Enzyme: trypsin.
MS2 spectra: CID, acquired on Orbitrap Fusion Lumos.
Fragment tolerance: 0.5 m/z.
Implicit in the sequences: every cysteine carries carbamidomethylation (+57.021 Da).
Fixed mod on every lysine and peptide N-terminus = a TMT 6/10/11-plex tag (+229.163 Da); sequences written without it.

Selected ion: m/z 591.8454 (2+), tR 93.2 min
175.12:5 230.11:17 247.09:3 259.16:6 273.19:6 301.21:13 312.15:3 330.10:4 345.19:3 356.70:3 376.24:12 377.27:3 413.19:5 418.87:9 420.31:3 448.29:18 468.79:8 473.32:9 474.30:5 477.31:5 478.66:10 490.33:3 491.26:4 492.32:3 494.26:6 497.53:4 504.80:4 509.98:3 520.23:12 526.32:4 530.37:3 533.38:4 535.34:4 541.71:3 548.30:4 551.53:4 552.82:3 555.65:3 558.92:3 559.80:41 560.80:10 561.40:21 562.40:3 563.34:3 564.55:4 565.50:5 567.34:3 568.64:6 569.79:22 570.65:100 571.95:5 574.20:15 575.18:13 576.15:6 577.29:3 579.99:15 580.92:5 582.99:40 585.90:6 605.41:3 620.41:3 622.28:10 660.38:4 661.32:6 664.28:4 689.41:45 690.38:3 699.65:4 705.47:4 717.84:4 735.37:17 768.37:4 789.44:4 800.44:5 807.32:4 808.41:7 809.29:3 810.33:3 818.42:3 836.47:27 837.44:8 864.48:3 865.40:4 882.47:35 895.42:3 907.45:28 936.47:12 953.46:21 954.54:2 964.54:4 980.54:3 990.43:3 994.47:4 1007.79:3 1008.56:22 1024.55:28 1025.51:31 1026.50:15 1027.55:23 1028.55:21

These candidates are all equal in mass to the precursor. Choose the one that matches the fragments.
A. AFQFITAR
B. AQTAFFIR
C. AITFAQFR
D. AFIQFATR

D (AFIQFATR).

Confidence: very strong
Fragment annotation: 175.12 -> y1; 259.16 -> y2-NH3; 273.19 -> a1; 301.21 -> b1; 420.31 -> a2; 448.29 -> b2; 494.26 -> y4; 533.38 -> a3; 561.40 -> b3; 562.40 -> b3 iso1; 582.99 -> prec-H2O^2; 622.28 -> y5; 689.41 -> b4; 690.38 -> b4 iso1; 735.37 -> y6; 818.42 -> b5-H2O; 836.47 -> b5; 837.44 -> b5 iso1; 864.48 -> y7-H2O; 865.40 -> y7-NH3; 882.47 -> y7; 907.45 -> b6; 1008.56 -> b7